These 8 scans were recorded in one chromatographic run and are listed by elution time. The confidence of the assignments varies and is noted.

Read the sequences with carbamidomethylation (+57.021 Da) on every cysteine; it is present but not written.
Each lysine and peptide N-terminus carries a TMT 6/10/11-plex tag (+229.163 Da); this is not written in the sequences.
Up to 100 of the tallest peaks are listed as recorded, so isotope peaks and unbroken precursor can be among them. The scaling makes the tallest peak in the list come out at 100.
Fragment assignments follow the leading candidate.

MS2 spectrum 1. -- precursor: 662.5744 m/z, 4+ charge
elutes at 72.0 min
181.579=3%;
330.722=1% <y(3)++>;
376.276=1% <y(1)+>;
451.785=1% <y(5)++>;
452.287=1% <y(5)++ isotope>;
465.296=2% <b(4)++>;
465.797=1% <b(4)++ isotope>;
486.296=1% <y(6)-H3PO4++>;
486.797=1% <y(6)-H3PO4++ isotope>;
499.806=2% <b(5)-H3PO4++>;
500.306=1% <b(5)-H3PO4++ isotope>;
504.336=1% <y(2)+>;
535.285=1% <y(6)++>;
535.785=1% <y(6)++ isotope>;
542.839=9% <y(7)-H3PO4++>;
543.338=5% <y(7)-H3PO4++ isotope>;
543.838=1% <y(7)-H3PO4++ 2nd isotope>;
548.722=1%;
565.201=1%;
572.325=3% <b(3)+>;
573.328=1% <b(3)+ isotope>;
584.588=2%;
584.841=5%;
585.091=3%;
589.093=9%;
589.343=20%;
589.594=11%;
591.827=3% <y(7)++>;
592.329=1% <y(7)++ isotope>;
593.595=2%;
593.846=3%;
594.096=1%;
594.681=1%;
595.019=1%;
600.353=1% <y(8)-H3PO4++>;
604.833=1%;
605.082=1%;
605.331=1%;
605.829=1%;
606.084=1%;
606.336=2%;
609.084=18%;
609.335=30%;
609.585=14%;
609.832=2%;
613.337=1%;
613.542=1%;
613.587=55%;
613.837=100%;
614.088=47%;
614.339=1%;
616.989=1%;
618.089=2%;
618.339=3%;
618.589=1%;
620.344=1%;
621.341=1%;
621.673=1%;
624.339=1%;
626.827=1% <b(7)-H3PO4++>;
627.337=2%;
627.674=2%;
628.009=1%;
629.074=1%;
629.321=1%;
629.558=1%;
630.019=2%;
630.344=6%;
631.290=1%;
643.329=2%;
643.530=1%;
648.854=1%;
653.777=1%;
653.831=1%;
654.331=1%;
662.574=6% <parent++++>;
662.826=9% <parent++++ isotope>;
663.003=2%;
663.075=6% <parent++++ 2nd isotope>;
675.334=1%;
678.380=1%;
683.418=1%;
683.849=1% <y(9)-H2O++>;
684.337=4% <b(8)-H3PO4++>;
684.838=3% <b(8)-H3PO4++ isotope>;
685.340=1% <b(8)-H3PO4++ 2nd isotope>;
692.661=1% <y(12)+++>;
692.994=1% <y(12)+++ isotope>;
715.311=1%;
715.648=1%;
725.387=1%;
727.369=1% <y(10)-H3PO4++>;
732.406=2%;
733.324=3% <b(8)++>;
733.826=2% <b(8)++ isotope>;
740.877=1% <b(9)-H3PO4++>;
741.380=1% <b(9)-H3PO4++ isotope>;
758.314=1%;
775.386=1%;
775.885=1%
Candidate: NIDKS[Phospho]S[Phospho]SDIS[Phospho]LERQK
Probability: 55%
Competing matches: NIDKS[Phospho]SS[Phospho]DIS[Phospho]LERQK - 30%; NIDKSS[Phospho]S[Phospho]DIS[Phospho]LERQK - 5%
Observed mass: 2646.268 Da

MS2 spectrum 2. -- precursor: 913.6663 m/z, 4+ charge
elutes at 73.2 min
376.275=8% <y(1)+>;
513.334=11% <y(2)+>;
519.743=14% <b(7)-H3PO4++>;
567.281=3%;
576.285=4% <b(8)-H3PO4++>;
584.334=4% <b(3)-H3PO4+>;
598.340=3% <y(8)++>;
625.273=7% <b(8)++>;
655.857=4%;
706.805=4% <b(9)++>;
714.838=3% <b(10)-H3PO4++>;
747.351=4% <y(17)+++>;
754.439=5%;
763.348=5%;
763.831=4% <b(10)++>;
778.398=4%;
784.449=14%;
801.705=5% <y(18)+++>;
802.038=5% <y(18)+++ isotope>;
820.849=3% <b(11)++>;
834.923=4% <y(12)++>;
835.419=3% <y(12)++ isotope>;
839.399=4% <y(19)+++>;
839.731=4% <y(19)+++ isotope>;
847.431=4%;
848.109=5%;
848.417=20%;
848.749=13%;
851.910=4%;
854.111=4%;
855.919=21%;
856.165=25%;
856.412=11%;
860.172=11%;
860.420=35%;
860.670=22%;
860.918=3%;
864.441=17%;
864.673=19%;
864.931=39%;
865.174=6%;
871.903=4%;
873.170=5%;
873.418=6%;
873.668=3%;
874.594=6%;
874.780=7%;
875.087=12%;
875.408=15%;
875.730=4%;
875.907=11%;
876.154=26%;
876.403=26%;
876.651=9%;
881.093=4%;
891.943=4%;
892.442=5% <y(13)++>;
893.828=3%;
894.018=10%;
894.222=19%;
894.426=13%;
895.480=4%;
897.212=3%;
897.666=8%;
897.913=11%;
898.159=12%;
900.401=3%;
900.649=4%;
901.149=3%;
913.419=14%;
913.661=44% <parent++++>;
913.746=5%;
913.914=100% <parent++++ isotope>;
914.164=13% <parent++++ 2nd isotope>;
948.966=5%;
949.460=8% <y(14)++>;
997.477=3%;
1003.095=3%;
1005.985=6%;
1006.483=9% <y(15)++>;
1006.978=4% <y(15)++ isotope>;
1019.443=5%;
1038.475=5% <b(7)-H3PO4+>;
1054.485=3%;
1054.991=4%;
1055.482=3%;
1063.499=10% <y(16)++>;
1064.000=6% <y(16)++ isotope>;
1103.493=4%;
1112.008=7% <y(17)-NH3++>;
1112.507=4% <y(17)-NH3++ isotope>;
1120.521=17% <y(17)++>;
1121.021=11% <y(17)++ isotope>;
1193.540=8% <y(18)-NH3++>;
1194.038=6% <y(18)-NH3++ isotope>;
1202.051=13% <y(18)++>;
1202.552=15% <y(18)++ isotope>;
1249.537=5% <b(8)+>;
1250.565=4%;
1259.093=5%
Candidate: RES[Phospho]SSS[Phospho]LLYNNNNN[Deamidated]NNMNNINNNIHK
Probability: 30%
Competing matches: RES[Phospho]SSS[Phospho]LLYNNNN[Deamidated]NNNMNNINNNIHK - 25%; RES[Phospho]SSS[Phospho]LLYNNN[Deamidated]NNNNMNNINNNIHK - 15%; RES[Phospho]SSS[Phospho]LLYNNNNNN[Deamidated]NMNNINNNIHK - 10%
Observed mass: 3650.636 Da

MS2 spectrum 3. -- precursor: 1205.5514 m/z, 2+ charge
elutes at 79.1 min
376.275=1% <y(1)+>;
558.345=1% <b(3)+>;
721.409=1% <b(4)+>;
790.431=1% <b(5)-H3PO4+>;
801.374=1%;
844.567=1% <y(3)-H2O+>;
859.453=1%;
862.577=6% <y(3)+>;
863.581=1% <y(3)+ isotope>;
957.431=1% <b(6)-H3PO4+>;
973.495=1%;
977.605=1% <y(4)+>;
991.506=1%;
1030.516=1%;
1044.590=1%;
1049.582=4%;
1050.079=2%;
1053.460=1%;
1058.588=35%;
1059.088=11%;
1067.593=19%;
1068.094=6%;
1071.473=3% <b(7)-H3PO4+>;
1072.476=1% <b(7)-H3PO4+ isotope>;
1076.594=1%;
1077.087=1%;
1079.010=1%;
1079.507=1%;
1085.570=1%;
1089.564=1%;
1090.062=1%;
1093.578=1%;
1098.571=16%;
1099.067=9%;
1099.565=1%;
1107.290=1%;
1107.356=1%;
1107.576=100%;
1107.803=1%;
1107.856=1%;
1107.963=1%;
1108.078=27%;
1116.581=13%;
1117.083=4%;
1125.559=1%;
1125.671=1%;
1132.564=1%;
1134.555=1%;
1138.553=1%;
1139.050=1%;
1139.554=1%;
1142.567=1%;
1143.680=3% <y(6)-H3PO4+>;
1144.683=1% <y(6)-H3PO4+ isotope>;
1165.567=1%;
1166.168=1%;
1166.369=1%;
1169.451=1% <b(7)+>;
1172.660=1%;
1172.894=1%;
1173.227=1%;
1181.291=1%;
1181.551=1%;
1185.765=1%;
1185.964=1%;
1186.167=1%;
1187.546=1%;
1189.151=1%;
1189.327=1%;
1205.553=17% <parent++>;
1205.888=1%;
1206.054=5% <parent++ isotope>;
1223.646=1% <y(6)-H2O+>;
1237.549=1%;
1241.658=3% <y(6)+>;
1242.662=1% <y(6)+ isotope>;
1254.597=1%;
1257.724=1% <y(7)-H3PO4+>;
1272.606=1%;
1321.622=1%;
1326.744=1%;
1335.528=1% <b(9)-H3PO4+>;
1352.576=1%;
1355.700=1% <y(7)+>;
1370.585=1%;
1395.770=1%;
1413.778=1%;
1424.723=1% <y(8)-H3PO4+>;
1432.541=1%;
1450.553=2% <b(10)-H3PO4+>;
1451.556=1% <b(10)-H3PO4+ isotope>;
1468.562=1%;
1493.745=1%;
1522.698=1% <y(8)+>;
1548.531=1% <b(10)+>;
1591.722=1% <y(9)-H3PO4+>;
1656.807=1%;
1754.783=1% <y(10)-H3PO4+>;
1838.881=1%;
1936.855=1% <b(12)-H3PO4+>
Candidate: NTLYS[Phospho]S[Phospho]NPS[Phospho]DKEK
Probability: 85%
Cleavages seen: 8 of 12 | Observed mass: 2409.088 Da

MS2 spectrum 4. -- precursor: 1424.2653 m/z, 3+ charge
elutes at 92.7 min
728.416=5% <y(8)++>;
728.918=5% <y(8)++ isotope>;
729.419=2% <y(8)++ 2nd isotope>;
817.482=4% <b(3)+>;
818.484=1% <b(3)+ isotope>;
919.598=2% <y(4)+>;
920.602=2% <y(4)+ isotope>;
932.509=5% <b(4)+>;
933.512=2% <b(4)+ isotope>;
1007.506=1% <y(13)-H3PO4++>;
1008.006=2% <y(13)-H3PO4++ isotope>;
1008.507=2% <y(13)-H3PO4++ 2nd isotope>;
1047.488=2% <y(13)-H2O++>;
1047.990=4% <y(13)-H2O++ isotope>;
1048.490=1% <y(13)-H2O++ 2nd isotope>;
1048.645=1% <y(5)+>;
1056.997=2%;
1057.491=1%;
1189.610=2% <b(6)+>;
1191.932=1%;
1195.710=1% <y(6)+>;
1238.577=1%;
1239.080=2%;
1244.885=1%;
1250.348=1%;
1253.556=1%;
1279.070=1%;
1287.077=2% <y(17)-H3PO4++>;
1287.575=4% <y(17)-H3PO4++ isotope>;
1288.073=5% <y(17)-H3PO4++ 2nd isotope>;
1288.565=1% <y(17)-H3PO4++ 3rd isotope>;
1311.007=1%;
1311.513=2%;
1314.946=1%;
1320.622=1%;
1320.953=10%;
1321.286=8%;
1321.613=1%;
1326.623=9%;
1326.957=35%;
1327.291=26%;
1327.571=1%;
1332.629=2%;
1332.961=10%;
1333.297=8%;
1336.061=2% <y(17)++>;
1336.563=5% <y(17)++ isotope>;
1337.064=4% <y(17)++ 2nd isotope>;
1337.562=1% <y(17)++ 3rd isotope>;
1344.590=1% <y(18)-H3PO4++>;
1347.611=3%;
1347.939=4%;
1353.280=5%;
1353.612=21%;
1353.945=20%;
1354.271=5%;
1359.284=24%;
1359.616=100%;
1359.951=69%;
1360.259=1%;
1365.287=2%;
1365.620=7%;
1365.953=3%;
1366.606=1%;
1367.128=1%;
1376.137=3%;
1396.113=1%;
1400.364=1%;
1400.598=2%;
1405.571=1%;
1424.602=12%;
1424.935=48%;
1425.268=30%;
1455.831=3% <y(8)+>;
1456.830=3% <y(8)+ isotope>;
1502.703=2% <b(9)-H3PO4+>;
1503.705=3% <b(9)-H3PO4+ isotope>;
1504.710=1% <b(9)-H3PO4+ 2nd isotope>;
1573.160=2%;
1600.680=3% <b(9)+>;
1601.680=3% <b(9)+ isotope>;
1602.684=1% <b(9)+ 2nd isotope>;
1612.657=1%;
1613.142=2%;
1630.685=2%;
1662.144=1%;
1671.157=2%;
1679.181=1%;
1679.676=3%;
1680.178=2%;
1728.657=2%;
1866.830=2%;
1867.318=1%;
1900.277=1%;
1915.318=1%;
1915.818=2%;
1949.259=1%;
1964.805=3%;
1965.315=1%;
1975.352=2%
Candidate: DKDDEQS[Phospho]EDS[Phospho]NYDECEAS[Phospho]PYFEGEKK
Probability: 75%
Competing matches: DKDDEQS[Phospho]EDSNY[Phospho]DECEAS[Phospho]PYFEGEKK - 10%
Observed mass: 4269.774 Da

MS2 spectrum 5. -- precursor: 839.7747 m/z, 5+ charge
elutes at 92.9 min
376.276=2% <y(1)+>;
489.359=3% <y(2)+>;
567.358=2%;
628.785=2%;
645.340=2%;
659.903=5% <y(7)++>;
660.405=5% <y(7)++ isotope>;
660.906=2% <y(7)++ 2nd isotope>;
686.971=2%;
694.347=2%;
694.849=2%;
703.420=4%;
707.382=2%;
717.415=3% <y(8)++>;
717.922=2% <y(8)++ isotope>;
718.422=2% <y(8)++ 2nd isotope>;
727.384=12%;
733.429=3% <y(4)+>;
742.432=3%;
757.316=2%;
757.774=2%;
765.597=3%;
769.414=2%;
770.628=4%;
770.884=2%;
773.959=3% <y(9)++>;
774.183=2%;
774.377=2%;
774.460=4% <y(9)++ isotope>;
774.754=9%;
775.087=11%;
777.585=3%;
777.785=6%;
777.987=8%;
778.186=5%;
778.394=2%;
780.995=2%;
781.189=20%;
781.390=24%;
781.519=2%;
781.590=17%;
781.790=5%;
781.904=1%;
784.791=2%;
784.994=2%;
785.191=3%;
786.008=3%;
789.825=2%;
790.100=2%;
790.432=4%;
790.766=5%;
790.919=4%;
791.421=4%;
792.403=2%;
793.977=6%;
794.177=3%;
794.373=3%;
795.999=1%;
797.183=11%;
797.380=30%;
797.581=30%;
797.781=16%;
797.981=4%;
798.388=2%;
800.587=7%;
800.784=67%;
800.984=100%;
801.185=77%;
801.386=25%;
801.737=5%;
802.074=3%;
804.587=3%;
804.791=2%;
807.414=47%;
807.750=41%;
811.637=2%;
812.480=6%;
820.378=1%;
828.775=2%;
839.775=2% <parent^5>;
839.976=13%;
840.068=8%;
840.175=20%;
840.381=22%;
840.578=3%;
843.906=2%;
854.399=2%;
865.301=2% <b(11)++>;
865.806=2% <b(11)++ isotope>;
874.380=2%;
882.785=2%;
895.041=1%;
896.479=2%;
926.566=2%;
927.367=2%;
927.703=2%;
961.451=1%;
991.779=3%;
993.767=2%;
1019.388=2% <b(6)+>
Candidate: SQDS[Phospho]YENHT[Phospho]YDKS[Phospho]NNS[Phospho]IDLKDEDIK
Probability: 20%
Competing matches: SQDSY[Phospho]ENHT[Phospho]YDKS[Phospho]NNS[Phospho]IDLKDEDIK - 15%; SQDS[Phospho]Y[Phospho]ENHTYDKS[Phospho]NNS[Phospho]IDLKDEDIK - 5%; S[Phospho]QDSYENHT[Phospho]YDKS[Phospho]NNS[Phospho]IDLKDEDIK - 5%
Observed mass: 4193.837 Da

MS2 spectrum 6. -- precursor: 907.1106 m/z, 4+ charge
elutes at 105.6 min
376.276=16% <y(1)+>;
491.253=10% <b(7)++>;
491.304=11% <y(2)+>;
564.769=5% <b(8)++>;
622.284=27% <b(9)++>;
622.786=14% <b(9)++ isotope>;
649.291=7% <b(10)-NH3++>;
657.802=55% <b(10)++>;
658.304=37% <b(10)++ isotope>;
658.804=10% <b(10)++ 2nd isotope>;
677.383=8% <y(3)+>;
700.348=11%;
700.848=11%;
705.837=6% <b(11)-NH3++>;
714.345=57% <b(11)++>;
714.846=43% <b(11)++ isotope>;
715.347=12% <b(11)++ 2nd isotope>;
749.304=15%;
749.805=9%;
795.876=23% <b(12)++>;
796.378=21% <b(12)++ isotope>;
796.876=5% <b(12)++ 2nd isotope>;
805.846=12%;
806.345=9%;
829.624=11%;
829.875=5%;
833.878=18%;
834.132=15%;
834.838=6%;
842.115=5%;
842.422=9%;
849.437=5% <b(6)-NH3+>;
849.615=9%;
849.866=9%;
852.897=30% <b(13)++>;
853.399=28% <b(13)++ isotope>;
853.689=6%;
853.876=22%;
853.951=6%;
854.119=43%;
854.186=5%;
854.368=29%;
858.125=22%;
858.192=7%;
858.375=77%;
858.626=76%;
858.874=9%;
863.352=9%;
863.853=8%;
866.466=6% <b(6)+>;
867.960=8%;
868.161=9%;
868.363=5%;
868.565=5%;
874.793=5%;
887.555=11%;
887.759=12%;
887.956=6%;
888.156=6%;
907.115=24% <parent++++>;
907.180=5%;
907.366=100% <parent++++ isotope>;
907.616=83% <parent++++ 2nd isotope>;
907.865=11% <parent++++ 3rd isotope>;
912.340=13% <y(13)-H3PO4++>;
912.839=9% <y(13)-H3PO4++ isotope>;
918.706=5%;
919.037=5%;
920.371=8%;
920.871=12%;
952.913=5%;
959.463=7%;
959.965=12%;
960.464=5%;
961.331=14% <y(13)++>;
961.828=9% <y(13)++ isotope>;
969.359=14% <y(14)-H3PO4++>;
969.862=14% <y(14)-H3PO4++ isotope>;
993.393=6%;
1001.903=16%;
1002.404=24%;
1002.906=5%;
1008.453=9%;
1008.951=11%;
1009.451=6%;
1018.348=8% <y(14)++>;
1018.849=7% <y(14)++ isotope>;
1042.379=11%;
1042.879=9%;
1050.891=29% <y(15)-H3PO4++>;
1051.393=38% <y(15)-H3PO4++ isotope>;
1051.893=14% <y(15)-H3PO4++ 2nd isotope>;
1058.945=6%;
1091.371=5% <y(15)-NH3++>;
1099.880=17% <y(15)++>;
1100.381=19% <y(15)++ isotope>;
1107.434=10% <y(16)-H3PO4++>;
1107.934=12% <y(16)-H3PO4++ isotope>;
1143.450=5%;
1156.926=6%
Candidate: HIGNTNDM[Oxidation]DAIYNGPS[Phospho]DVS[Phospho]HGS[Phospho]T[Phospho]WDK
Probability: 80%
Observed mass: 3624.413 Da

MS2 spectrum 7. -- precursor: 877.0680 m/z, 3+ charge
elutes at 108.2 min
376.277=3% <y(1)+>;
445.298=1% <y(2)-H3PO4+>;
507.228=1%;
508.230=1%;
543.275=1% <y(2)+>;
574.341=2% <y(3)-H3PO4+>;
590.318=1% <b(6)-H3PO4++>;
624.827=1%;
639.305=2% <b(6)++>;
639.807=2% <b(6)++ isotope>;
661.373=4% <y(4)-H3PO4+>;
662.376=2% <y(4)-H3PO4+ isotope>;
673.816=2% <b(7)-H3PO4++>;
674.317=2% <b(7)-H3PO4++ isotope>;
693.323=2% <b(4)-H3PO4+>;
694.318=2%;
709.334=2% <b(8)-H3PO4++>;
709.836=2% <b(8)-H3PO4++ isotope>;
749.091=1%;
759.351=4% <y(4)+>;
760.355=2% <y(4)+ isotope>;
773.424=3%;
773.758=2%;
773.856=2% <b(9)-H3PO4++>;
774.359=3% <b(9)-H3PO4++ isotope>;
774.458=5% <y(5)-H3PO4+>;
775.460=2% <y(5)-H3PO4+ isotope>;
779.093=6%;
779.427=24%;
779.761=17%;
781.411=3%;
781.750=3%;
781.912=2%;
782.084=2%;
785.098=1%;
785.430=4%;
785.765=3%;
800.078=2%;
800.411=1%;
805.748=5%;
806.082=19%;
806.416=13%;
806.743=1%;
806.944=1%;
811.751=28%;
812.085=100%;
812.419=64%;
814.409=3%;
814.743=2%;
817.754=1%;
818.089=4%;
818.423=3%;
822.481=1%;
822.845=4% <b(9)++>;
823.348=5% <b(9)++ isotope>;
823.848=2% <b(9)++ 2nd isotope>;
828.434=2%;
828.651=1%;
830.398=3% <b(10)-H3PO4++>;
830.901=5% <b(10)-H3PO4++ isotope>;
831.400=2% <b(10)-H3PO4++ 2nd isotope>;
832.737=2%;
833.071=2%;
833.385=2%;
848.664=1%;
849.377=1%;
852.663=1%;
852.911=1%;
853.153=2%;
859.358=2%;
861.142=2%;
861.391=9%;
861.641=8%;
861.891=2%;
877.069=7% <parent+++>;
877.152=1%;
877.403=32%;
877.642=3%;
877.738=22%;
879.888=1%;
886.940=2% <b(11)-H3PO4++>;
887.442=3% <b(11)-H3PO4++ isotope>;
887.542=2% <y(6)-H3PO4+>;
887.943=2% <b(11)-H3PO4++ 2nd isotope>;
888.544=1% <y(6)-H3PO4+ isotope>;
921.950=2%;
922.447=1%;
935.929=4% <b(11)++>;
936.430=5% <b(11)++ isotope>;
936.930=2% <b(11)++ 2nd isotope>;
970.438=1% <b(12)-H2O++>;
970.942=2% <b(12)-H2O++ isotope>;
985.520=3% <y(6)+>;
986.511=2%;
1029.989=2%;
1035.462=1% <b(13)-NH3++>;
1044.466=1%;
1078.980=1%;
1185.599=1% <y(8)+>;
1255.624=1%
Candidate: S[Phospho]FCSEKS[Phospho]AEILSES[Phospho]K
Probability: 50%
Competing matches: SFCS[Phospho]EKS[Phospho]AEILSES[Phospho]K - 40%
Observed mass: 2628.182 Da

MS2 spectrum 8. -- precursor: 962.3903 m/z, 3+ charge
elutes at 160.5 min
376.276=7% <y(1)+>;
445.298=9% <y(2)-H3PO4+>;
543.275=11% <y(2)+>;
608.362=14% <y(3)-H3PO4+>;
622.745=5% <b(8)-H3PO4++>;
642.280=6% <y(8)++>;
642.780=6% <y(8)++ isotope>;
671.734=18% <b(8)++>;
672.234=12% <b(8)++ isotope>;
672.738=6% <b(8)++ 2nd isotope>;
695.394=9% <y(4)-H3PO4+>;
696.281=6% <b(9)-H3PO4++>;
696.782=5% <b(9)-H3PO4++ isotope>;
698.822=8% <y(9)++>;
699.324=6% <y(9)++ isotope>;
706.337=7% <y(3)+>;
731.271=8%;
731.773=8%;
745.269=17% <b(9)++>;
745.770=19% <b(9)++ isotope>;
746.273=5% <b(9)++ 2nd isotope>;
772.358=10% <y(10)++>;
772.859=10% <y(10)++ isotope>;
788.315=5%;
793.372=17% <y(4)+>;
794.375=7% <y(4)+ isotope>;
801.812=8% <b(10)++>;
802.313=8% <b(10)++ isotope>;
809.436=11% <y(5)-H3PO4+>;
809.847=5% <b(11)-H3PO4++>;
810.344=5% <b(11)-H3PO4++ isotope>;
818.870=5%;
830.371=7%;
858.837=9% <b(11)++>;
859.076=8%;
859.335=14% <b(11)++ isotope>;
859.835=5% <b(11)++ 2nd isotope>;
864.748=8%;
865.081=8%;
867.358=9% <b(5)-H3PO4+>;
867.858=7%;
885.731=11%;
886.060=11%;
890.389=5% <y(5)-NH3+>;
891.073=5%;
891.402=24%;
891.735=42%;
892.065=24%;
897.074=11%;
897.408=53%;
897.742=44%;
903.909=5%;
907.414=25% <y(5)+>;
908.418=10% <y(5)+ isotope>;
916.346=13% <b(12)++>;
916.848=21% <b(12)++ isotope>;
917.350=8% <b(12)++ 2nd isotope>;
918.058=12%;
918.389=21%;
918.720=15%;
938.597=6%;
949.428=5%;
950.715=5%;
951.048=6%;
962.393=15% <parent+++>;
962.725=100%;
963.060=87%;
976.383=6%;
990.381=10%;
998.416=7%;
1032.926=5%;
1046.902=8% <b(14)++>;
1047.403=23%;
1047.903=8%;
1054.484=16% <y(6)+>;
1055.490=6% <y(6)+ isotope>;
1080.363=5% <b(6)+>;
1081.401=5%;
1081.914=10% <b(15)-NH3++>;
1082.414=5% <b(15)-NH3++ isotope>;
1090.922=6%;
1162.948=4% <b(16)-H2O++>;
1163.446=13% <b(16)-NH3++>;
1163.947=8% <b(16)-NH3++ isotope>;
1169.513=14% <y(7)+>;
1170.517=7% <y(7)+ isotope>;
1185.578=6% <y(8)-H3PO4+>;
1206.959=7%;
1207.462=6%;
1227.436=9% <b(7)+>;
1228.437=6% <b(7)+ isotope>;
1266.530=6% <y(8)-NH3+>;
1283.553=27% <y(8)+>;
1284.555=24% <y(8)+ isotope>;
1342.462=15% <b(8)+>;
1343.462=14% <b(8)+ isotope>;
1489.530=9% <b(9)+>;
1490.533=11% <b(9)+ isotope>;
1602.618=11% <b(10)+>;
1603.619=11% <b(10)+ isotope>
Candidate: HTYS[Phospho]S[Phospho]DFDFINDFNSYS[Phospho]K
Probability: 80%
Competing matches: HT[Phospho]YSS[Phospho]DFDFINDFNSYS[Phospho]K - 10%
Observed mass: 2884.149 Da

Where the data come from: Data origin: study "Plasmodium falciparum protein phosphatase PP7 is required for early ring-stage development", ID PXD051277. The sample was sourced from Plasmodium falciparum 3D7. Sample details: strain: 3D7 DiCre PP7-HA:loxP; material: schizonts (saponin-lysed parasite pellet); medium: RPMI 1640 with Albumax II in human erythrocytes; extract: SMOAC phosphopeptide enrichment, basic reversed-phase fractionation; tmt channels: vehicle (DMSO) vs rapamycin-induced PP7 disruption, 5 each; fraction: fraction 4. Peptides were generated by digestion with trypsin. Spectra were acquired by CID fragmentation; the instrument was Orbitrap Eclipse.